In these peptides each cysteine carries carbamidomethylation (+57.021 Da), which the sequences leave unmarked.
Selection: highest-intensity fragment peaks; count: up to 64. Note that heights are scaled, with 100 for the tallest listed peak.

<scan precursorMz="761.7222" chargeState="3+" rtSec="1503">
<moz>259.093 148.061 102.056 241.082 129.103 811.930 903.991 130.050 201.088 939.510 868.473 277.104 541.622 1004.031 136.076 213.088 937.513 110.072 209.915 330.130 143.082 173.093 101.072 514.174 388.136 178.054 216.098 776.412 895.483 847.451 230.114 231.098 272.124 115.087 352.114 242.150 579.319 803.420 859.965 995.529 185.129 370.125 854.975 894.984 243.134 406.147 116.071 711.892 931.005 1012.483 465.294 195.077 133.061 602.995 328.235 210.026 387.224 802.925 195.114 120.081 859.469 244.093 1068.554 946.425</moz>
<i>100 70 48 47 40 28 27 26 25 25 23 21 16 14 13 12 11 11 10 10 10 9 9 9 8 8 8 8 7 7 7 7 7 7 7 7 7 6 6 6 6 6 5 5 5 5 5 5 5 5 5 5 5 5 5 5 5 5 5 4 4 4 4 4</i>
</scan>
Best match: KKAHEETIKQTQEALAAEEE
Confidence: almost certain, 99%
Mods: none; Elemental formula: C96H159N27O37; Theoretical neutral mass: 2282.1390 Da; Intensity explained: 75%; Neutral mass: 2282.145 Da
Matched peaks: {"immonium Q": 101.072, "immonium E": 102.056, "immonium H": 110.072, "int(AA-CO)": 115.087, "b2²⁺": 129.103, "y1-H2O": 130.050, "int(AA)": 143.082, "y1": 148.061, "int(EA-CO)": 173.093, "int(AL)": 185.129, "int(EA)": 201.088, "int(ET-H2O)": 213.088, "int(QT)": 230.114, "int(ET)": 231.098, "y2-H2O": 259.093, "int(AAE)": 272.124, "y2": 277.104, "b3": 328.235, "int(AEE)": 330.130, "y3-H2O": 388.136, "y3": 406.147, "b4": 465.294, "b12²⁺": 711.892, "b13²⁺": 776.412, "b14-H2O²⁺": 802.925, "b14-NH3²⁺": 803.420, "b14²⁺": 811.930, "b15-H2O²⁺": 859.469, "b15-NH3²⁺": 859.965, "b15²⁺": 868.473, "b16-H2O²⁺": 894.984, "b16-NH3²⁺": 895.483, "b16²⁺": 903.991, "b17-NH3²⁺": 931.005, "b8": 937.513, "b17²⁺": 939.510, "b18²⁺": 1004.031, "b19²⁺": 1068.554}

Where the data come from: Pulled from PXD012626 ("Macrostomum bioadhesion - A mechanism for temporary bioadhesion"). The biological material was derived from Macrostomum lignano. Sample details: strain: DV1; material: tail tissue; extract: deglycosylated. Cleaved with Lys-N. For these measurements the instrument was Q Exactive and fragmentation was done by HCD.